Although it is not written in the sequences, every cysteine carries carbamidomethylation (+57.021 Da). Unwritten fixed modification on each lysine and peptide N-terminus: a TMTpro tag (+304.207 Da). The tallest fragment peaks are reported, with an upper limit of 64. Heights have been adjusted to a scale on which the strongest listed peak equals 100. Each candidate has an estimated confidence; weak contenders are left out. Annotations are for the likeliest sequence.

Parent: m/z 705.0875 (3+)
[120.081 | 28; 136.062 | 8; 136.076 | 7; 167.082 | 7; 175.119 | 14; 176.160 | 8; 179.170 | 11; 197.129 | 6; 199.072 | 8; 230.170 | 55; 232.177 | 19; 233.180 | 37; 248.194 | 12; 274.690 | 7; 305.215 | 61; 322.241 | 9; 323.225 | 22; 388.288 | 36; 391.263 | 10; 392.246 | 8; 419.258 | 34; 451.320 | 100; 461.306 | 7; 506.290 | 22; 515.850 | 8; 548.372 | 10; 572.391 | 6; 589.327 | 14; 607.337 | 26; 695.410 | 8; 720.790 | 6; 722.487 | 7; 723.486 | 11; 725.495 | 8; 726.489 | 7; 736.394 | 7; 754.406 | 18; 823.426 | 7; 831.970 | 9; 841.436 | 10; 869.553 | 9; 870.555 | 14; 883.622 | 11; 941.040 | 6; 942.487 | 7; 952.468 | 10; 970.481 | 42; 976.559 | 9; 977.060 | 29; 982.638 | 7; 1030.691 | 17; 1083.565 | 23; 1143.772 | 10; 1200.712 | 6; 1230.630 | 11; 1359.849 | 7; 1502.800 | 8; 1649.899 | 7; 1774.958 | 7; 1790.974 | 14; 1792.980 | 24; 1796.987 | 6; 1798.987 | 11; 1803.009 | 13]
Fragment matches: 451.32 y1 +K, 883.62 y2 +K, 1030.69 y3 +F, 515.85 y3++, 1143.77 y4 +L, 572.39 y4++, 1359.85 y6 +SE, 419.26 b1 +N, 506.29 b2 +S, 607.34 b3 +T, 754.41 b4 +F, 841.44 b5 +S, 970.48 b6 +E, 1083.57 b7 +L, 1230.63 b8 +F, 831.97 b9++ +K, 589.33 b3-H2O, 736.39 b4-H2O, 823.43 b5-H2O, 952.47 b6-H2O, 391.26 a1, 942.49 a6, 120.08 immonium F, 305.22 cleaved tag
Interpretation: NSTFSELFKK, very high
Chemical formula: C79[13C]21H160N16[15N]6O26
Monoisotopic mass: 2112.2401 Da
Explained intensity: 50%
Bonds covered: 9 of 9
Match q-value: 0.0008
Order taken from the database: none

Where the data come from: The sample was obtained from Mus musculus. Experimental condition: run type: fraction series; material: leukemia cells from xenograft; health: CRLF2-rearranged Ph-like B-cell acute lymphoblastic leukemia; treatment: ruxolitinib in vivo; extract: TiO2 phosphopeptide enrichment; mixed channels: ruxolitinib 0, 3, 7, 28, 56 days in two xenograft models; fraction: 14. The enzyme used for digestion was trypsin. Instrument = Q Exactive HF; fragmentation = HCD.